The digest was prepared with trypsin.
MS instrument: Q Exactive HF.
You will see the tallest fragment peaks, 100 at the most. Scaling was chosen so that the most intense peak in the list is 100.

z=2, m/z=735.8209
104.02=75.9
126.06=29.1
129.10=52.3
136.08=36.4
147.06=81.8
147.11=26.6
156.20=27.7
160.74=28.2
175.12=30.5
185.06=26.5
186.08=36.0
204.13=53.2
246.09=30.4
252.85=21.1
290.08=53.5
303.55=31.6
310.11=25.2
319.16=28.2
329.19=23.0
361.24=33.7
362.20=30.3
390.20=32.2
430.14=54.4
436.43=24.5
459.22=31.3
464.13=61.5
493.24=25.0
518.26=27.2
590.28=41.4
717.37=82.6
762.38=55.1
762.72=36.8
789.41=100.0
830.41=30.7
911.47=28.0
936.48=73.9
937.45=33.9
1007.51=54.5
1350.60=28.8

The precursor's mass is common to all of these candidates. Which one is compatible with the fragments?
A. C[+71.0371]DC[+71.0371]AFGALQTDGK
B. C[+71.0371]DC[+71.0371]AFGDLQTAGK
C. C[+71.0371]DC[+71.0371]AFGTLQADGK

Select C (C[+71.0371]DC[+71.0371]AFGTLQADGK). Number of matched b and y ions: 8 for A, 7 for B and 10 for C.

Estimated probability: 99%
Fragment ions:
789.41	y(8)
147.06	a(1)
936.48	y(9)
464.13	b(3)
1007.51	y(10)
290.08	b(2)
204.13	y(2)
129.10	y(1)-H2O
390.20	y(4)
319.16	y(3)
518.26	y(5)
147.11	y(1)